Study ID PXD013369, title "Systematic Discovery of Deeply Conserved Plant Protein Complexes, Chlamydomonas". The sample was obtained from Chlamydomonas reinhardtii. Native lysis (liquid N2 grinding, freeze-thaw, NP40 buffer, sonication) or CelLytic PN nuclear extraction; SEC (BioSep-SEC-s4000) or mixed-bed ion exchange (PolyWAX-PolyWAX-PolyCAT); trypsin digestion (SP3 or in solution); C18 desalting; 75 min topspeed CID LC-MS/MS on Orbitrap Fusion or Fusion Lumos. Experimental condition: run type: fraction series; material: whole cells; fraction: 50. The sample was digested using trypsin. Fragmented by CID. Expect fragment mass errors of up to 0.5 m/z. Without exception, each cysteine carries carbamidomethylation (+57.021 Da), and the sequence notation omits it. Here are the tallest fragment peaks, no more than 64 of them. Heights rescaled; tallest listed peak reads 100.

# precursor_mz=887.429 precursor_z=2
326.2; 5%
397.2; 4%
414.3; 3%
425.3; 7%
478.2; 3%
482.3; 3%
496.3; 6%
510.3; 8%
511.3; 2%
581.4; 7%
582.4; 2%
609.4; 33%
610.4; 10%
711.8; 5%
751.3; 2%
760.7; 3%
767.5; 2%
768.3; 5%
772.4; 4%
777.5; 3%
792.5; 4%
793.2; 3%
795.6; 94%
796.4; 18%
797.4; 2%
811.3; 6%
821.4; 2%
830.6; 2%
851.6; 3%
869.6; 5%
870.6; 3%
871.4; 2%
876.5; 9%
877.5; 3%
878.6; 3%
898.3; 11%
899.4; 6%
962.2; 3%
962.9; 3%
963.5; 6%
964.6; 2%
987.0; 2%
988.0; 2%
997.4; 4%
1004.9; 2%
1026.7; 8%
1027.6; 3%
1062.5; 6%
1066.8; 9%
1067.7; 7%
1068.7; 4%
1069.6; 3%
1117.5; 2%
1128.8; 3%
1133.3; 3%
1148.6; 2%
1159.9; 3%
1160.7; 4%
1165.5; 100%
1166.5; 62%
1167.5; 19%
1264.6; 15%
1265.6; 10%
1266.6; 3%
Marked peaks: y7+ 811.3; y8+ +S 898.3; y9+ +V 997.4; y11+ +PA 1165.5; y12+ +V 1264.6; y15++ +PDI 795.6; b4+ 397.2; b5+ +I 510.3; b6+ +V 609.4; b8+ +PA 777.5; b9+ +V 876.5; b10+ +S 963.5; y7-H2O+ 793.2; a5+ 482.3; a6+ 581.4; b5+ isotope 511.3; b6+ isotope 610.4; b9+ isotope 877.5; y8+ isotope 899.4; b10+ isotope 964.6; y11+ isotope 1166.5; y12+ isotope 1265.6
Interpretation: ALPDIVPAVSGCMNDSK
Est. probability: 0.99
Also possible: -
Mods: only the fixed ones
Elemental formula: C74H124N20O26S2
Precursor neutral mass: 1772.843 Da
Order not shown by the fragments: A1-L2, P3-D4, P7-A8, G11-K17